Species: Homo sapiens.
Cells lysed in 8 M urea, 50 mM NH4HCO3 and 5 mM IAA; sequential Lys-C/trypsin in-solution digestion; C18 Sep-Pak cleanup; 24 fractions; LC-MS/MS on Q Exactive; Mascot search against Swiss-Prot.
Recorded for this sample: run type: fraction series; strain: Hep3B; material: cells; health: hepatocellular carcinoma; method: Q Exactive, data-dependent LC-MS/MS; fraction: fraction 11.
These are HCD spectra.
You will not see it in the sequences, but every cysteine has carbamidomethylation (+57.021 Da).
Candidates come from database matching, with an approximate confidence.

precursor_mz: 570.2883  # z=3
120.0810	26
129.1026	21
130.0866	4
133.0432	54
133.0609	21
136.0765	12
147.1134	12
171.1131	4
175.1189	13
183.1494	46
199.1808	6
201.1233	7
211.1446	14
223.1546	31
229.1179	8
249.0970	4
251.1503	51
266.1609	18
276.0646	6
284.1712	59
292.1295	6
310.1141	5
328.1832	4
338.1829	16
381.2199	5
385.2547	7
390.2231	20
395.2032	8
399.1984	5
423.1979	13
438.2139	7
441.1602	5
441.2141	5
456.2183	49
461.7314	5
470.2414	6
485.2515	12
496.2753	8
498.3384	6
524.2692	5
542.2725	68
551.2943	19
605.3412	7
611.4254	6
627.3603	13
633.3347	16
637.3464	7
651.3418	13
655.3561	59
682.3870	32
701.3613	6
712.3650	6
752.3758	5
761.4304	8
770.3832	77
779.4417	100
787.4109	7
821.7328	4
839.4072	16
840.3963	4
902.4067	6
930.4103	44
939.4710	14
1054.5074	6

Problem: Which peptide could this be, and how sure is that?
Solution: HLSFGLDCPILGDHK 99%

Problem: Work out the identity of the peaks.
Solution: y1 at 147.1134 | y2 at 284.1712 | y3 at 399.1984 | y4 at 456.2183 | y6 at 682.3870 | y7 at 779.4417 | y7(2+) at 390.2231 | y8 at 939.4710 | y8(2+) at 470.2414 | y9 at 1054.5074 | b2 at 251.1503 | b3 at 338.1829 | b4 at 485.2515 | b5 at 542.2725 | b6 at 655.3561 | b6(2+) at 328.1832 | b7 at 770.3832 | b8 at 930.4103 | y1-H2O at 129.1026 | y1-NH3 at 130.0866 | y2-H2O at 266.1609 | y4-H2O at 438.2139 | y5-H2O at 551.2943 | y7-H2O at 761.4304 | y7-H2O(2+) at 381.2199 | y8-NH3(2+) at 461.7314 | b6-H2O at 637.3464 | b7-H2O at 752.3758 | a2 at 223.1546 | a6 at 627.3603 | GL internal at 171.1131 | PI-CO internal at 183.1494 | LS internal at 201.1233 | PI internal at 211.1446 | LD internal at 229.1179 | DC internal at 276.0646 | SFG internal at 292.1295 | GDH internal at 310.1141 | LGDH internal at 423.1979 | PILGD internal at 496.2753 | PILGDH internal at 633.3347 | imm(F) at 120.0810 | imm(C(cam)) at 133.0432

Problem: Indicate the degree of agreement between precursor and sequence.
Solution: The expected m/z is 570.2874, making the error +1.6 ppm.

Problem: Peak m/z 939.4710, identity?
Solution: Peak at m/z 939.4710, assigned y8: the last 8 residues (CPILGDHK), charge 1+.

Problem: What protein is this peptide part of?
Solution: Pseudouridylate synthase RPUSD4, mitochondrial (RPUSD4, Q96CM3), residues 274 to 288.

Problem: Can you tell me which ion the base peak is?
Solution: Assignment for m/z 779.4417: y7, i.e. the last 7 residues (PILGDHK), charge 1+.